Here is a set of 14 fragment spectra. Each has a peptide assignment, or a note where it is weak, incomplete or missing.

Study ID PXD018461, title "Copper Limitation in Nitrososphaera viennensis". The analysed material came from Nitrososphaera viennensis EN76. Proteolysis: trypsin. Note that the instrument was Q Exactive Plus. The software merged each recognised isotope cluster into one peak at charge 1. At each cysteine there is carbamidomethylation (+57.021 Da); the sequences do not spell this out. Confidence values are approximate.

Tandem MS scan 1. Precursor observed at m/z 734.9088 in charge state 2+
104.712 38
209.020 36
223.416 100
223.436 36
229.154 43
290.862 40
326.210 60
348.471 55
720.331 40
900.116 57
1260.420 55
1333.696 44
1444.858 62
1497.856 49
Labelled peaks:
y2+	229.154
y3+	326.210
Call: AALLALM(ox)LNESPPL [about even, 60%]
Neutral mass: 1467.803 Da

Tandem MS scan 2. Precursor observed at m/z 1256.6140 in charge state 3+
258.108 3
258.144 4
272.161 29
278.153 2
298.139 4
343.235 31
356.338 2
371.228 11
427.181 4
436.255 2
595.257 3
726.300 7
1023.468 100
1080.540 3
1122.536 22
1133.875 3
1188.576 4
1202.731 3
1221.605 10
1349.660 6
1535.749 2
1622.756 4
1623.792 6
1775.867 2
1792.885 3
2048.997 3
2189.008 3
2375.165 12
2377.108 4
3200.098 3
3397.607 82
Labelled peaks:
y2+	278.153
y5+	595.257
y6+	726.300
y9+	1023.468
y10+	1122.536
y11+	1221.605
y12+	1349.660
y13+	1535.749
y16+	1792.885
y29+	3397.607
b3+	272.161
b4+	371.228
y16-NH3+	1775.867
a4+	343.235
int(EQ)	258.108
int(SAV)	258.144
int(PEA)	298.139
int(PEAE)	427.181
Call: LSAVPEAEQCGWLKDKYGLSWQVVPTVMGEMMK [highly likely, 90%]
Chemical formula: C168H263N41O49S4
Share of listed intensity explained: 87%
Bonds covered: 11 of 32
Taxon: Nitrososphaera viennensis
Neutral mass: 3766.820 Da

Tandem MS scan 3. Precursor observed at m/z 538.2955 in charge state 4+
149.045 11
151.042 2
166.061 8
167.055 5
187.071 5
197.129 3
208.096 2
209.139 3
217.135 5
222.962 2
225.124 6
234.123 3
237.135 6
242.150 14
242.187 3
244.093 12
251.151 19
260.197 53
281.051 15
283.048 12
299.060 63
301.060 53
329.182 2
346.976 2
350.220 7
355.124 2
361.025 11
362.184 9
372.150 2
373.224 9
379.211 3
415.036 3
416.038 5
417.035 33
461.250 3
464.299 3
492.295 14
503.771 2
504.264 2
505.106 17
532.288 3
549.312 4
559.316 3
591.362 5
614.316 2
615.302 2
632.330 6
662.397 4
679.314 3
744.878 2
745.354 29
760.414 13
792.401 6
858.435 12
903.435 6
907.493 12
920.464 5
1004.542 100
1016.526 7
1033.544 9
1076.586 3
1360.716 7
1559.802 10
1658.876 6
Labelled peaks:
y2+	260.197
y4+	504.264
y5+	632.330
y6+	760.414
y7+	907.493
y8+	1004.542
y9++	559.316
y12+	1360.716
y13++	744.878
y14+	1559.802
y15+	1658.876
b2+	242.150
b4+	492.295
b5+	591.362
b6+	662.397
b10+	1033.544
y2-H2O+	242.187
y5-H2O+	614.316
y5-NH3+	615.302
b2-NH3+	225.124
b10-NH3+	1016.526
a4+	464.299
int(GGE)	244.093
int(IHV)	350.220
int(QGGE)	372.150
int(PFK)	373.224
int(QIH)	379.211
int(PFKQED)	745.354
Call: LQIHVAQGGEIPFKQEDLK [almost certain, 99%]
Chemical formula: C97H156N26O29
Share of listed intensity explained: 50%
Bonds covered: 12 of 18
Taxon: Nitrososphaera viennensis
Neutral mass: 2149.153 Da

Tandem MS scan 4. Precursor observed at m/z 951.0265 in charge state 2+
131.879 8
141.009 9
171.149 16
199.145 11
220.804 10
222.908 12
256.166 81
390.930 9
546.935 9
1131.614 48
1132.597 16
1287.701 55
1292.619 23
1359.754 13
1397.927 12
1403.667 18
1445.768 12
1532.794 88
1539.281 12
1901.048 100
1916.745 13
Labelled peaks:
y10+	1131.614
y12+	1287.701
y14+	1445.768
y15+	1532.794
b2+	199.145
b3+	256.166
a2+	171.149
prec+	1901.048
Call: VVGLSSAGVQSSAEQVVRK [highly likely, 90%]
Chemical formula: C80H141N25O28
Share of listed intensity explained: 71%
Bonds covered: 6 of 18
Taxon: Nitrososphaera viennensis
Neutral mass: 1900.038 Da

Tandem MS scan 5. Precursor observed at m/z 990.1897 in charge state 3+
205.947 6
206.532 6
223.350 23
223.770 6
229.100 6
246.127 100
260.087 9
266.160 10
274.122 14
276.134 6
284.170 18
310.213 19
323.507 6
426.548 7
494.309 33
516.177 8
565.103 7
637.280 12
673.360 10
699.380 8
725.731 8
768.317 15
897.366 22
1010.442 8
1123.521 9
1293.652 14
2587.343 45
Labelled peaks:
y6+	637.280
y7+	768.317
y8+	897.366
y9+	1010.442
y10+	1123.521
y25++	1293.652
Call: SVPVPLVIAGGPKATTDLEILEMCAGAMK [about even, 60%]
Neutral mass: 2967.547 Da

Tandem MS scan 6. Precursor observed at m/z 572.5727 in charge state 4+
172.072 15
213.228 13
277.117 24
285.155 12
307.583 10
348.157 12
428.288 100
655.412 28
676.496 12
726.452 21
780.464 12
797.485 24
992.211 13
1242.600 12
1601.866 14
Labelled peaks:
y4+	428.288
y6+	655.412
y7+	726.452
y8+	797.485
b7+	780.464
int(FE)	277.117
int(FEA)	348.157
Call: VKPDQVIFEAYVTAANLPLAK [highly likely, 90%]
Chemical formula: C107H171N25O30
Share of listed intensity explained: 69%
Bonds covered: 5 of 20
Taxon: Nitrososphaera viennensis
Neutral mass: 2286.262 Da

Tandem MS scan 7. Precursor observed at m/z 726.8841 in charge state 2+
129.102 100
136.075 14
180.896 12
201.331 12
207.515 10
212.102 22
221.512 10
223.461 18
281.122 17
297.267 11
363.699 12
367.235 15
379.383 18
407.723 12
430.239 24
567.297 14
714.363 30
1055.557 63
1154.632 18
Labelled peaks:
y4+	430.239
y5+	567.297
y6+	714.363
y9+	1055.557
y10+	1154.632
b2+	212.102
b3-H2O+	281.122
Call: NPSVDIIFHPTGR [almost certain, 99%]
Chemical formula: C65H101N19O19
Share of listed intensity explained: 44%
Bonds covered: 6 of 12
Taxon: Nitrososphaera viennensis
Neutral mass: 1451.754 Da

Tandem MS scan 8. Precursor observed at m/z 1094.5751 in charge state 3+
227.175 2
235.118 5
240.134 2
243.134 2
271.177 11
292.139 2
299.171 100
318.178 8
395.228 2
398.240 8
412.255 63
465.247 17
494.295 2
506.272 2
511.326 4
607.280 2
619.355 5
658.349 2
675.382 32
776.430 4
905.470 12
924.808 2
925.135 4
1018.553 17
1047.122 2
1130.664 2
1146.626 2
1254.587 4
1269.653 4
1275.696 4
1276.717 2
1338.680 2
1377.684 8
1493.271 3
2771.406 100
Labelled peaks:
y3+	318.178
y4+	465.247
y6+	675.382
y7+	776.430
y8+	905.470
y9+	1018.553
y11+	1275.696
y25+	2771.406
b3+	299.171
b4+	412.255
b5+	511.326
y6-NH3+	658.349
y25-NH3++	1377.684
b4-NH3+	395.228
b5-NH3+	494.295
a3+	271.177
int(II)	227.175
int(PH)	235.118
int(EI)	243.134
int(PHG)	292.139
int(PHGTL)	506.272
int(PHGTLI)	619.355
Call: NAIIVPHGTLISQMSSDEIEKIETPIFGNK [highly likely, 90%]
Chemical formula: C145H237N37O47S
Share of listed intensity explained: 92%
Bonds covered: 10 of 29
Taxon: Nitrososphaera viennensis
Neutral mass: 3280.703 Da

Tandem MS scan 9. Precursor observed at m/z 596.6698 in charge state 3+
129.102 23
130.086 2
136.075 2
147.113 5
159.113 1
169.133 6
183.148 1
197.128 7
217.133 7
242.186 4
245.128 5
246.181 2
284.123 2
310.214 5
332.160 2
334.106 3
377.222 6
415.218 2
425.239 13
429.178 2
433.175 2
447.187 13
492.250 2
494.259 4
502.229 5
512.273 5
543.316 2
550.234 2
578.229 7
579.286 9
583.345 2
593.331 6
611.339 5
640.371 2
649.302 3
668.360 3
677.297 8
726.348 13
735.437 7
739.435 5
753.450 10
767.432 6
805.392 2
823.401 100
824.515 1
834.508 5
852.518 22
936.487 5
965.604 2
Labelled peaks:
y1+	147.113
y2+	246.181
y3+	377.222
y4+	492.250
y5+	579.286
y6+	726.348
y7+	823.401
y8+	936.487
b2+	242.186
b7+	753.450
b8+	852.518
b9+	965.604
y1-H2O+	129.102
y1-NH3+	130.086
y7-H2O+	805.392
b7-H2O+	735.437
b8-H2O+	834.508
b12-NH3++	640.371
int(PV-CO)	169.133
int(PV)	197.128
int(PF-CO)	217.133
int(PF)	245.128
int(PVI)	310.214
int(PFS)	332.160
int(SDM)	334.106
int(VIDS)	415.218
int(PVID)	425.239
int(SDMV)	433.175
int(PFSD)	447.187
int(PVIDS)	512.273
int(PFSDM)	578.229
int(PVIDSV)	611.339
int(PFSDMV)	677.297
Call: IKPVIDSVLPFSDMVK [almost certain, 99%]
Chemical formula: C83H138N18O23S
Share of listed intensity explained: 87%
Bonds covered: 10 of 15
Taxon: Nitrososphaera viennensis
Neutral mass: 1786.988 Da

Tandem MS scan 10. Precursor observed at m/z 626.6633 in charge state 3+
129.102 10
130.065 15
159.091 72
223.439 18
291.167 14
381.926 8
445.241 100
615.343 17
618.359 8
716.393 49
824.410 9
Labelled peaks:
y3+	291.167
y5+	445.241
y7+	615.343
y8+	716.393
y1-H2O+	129.102
Imm-W	159.091
Call: STNSQFVVWLTGLPGSGK [about even, 60%]
Neutral mass: 1876.968 Da

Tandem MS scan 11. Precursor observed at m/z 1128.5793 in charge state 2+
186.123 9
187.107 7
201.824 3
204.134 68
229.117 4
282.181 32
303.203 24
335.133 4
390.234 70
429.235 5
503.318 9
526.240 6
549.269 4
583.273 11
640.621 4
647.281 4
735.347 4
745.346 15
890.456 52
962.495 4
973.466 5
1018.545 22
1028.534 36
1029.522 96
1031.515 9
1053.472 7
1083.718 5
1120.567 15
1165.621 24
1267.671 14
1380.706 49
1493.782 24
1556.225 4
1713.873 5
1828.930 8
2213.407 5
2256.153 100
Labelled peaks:
y2+	204.134
y3+	303.203
y4+	390.234
y5+	503.318
y9+	890.456
y10+	1018.545
y11+	1165.621
y13+	1380.706
y14+	1493.782
y16+	1713.873
y19++	1028.534
b4+	429.235
y2-H2O+	186.123
y2-NH3+	187.107
b3-H2O+	282.181
b6-NH3+	583.273
b7-H2O+	745.346
b9-NH3+	973.466
prec+	2256.153
int(VE)	229.117
int(NGY)	335.133
Call: ISVENGYINTFKGENSISVGK [almost certain, 99%]
Chemical formula: C99H158N26O34
Share of listed intensity explained: 75%
Bonds covered: 12 of 20
Taxon: Nitrososphaera viennensis
Neutral mass: 2255.144 Da

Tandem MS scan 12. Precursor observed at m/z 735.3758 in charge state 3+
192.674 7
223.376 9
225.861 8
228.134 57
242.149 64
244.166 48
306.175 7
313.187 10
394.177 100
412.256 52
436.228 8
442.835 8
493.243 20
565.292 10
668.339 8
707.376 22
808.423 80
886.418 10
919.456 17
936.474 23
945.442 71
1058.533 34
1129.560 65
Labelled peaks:
y3+	394.177
y4+	493.243
y6+	707.376
y7+	808.423
y8+	936.474
b2+	228.134
b4+	436.228
y8-NH3+	919.456
int(IQ)	242.149
Call: VQAHKFSQDNIQTTLVCSK [highly likely, 90%]
Chemical formula: C94H154N28O31S
Share of listed intensity explained: 53%
Bonds covered: 7 of 18
Taxon: Nitrososphaera viennensis
Neutral mass: 2203.106 Da

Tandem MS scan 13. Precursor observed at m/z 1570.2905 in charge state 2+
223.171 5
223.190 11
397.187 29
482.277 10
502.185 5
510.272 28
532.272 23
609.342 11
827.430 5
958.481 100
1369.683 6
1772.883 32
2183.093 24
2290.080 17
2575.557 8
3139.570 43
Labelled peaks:
y5+	532.272
y9+	958.481
b3+	397.187
b4+	510.272
b5+	609.342
a4+	482.277
prec+	3139.570
Call: (pyro)-QWVIVNKPSGFEPPGSVNYVPITDGEQAK [about even, 60%]
Neutral mass: 3138.566 Da

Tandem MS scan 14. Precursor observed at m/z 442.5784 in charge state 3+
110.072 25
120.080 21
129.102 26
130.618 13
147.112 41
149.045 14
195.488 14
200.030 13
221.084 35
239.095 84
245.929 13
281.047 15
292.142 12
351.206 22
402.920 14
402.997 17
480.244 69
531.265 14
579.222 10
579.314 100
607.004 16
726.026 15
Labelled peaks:
y1+	147.112
y3+	351.206
y4+	480.244
y5+	579.314
y1-H2O+	129.102
b5-H2O+	531.265
Imm-H	110.072
Imm-F	120.080
Call: NVHPTVVVEGFK [highly likely, 90%]
Chemical formula: C61H96N16O17
Share of listed intensity explained: 53%
Bonds covered: 4 of 11
Taxon: Nitrososphaera viennensis
Neutral mass: 1324.713 Da